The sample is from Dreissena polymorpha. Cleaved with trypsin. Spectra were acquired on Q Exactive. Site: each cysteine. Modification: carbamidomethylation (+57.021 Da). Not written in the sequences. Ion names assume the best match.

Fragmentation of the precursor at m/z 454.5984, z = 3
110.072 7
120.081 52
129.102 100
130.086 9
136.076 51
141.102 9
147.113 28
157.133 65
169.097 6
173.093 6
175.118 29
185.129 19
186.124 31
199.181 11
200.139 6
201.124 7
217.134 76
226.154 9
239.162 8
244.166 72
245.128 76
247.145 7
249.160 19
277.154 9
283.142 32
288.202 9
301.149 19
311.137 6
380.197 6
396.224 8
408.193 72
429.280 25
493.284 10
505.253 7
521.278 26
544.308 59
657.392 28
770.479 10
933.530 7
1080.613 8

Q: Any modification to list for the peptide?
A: No, there is none to report.

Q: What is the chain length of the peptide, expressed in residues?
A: A total of 12 residues.

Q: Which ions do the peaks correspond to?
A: 120.081 [Imm-F], 129.102 [y1-H2O], 130.086 [y1-NH3], 136.076 [Imm-Y], 141.102 [internal AP-CO], 147.113 [y1], 157.133 [a2], 169.097 [internal AP], 185.129 [b2], 186.124 [internal GK], 217.134 [internal PF-CO], 226.154 [y2-H2O], 244.166 [y2], 245.128 [internal PF], 249.160 [internal YI-CO], 277.154 [internal YI], 283.142 [internal FY-CO], 301.149 [internal DGK], 311.137 [internal FY], 408.193 [internal PFY], 429.280 [y4], 521.278 [internal PFYI], 544.308 [y5], 657.392 [y6], 770.479 [y7], 933.530 [y8], 1080.613 [y9]

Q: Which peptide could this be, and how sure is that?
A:
  IAPFYIIDGKPK (high, 99%)

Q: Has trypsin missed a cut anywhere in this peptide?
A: Count: 0.

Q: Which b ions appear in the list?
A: b2.

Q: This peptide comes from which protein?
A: Uncharacterized protein (DPMN_010717, A0A9D4N3P1), residues 257 to 268.

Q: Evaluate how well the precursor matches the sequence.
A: Error in ppm: -1.5 (calculated m/z 454.5991).